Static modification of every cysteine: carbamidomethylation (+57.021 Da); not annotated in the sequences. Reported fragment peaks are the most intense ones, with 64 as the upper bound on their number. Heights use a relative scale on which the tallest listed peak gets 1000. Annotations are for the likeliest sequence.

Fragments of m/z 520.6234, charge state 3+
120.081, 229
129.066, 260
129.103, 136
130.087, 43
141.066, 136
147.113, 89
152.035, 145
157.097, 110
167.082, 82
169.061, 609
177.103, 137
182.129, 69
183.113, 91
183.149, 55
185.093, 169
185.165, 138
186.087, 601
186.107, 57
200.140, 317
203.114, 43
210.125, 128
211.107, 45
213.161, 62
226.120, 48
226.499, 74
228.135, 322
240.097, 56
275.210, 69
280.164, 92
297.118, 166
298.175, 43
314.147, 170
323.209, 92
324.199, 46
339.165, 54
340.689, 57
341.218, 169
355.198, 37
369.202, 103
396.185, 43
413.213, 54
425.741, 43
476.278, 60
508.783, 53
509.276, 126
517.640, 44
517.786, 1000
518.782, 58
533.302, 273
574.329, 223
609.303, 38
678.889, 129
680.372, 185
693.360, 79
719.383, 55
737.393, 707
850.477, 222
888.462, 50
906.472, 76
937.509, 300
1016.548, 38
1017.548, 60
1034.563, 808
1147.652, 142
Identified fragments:
147.113  y1+ +K
275.210  y2+ +K
476.278  y4+ +SN
533.302  y5+ +G
680.372  y6+ +F
340.689  y6++
737.393  y7+ +G
369.202  y7++
850.477  y8+ +I
425.741  y8++
937.509  y9+ +S
1034.563  y10+ +P
517.786  y10++
1147.652  y11+ +L
574.329  y11++
186.087  b2+ +GQ
314.147  b3+ +Q
413.213  b4+ +V
129.103  y1-H2O+
130.087  y1-NH3+
719.383  y7-H2O+
1016.548  y10-H2O+
1017.548  y10-NH3+
508.783  y10-H2O++
678.889  y13-H2O++
169.061  b2-NH3+
297.118  b3-NH3+
396.185  b4-NH3+
509.276  b5-NH3+
693.360  b7-NH3+
157.097  int(PS-CO)
167.082  int(PS-H2O)
185.093  int(PS)
185.165  int(VL-CO)
200.140  int(QV-CO)
213.161  int(VL)
228.135  int(QV)
280.164  int(LPS-H2O)
298.175  int(LPS)
341.218  int(QVL)
355.198  int(PSIG)
120.081  immonium F
Suggested sequence: GQQVLPSIGFGSNKK (0.99)
Modifications: none | Calculated mass: 1558.8467 Da | Error: +1.0 ppm | Intensity explained: 82% | Cleavages seen: 12 of 14 | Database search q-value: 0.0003 | Measured neutral mass: 1558.848 Da

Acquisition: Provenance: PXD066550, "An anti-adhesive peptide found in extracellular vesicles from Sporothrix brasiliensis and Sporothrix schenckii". The sample comes from Sporothrix sp. The protein sample was treated with trypsin for digestion. The peptide ions were fragmented by HCD; the mass spectrometer was Orbitrap Exploris 480.